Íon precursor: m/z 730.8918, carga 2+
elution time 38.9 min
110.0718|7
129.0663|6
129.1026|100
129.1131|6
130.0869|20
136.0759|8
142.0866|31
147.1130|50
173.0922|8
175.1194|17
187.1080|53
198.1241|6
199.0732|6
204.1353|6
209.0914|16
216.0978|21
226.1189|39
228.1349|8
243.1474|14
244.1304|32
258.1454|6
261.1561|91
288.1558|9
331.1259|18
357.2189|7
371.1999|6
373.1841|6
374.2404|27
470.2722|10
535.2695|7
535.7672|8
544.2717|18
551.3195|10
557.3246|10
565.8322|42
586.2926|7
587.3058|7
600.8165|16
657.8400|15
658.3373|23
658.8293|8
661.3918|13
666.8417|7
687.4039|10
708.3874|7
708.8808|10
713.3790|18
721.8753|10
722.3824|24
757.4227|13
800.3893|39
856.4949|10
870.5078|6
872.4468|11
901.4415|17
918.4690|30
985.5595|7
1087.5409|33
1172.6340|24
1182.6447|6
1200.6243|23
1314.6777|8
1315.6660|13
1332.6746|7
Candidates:
1. TNDVRVDTK(+58.01)LNK	75%
Neutral mass: 1459.769 Da
Peak labels:
y1 147.1130
y2 261.1561
y3 374.2404
y5 661.3918
y9^2 565.8322
b2 216.0978
b3 331.1259
b5 586.2926
b7 800.3893
b8 901.4415
b9 1087.5409
b9^2 544.2717
b10 1200.6243
b10^2 600.8165
b11 1314.6777
b11^2 657.8400
y1-18 129.1026
y1-17 130.0869
y2-18 243.1474
y2-17 244.1304
y3-17 357.2189
y9-17^2 557.3246
b2-17 199.0732
b9-18^2 535.2695
b9-17^2 535.7672
a10 1172.6340
precursor-17^2 722.3824
LN internal 228.1349
TK(+58.01) internal 288.1558
DVRV internal 470.2722
R immonium 129.1131
b11^2+i 658.3373

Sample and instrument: Organisms in this study: Caenorhabditis elegans and Homo sapiens. Digestion protease: trypsin. These are HCD spectra acquired on Q Exactive HF.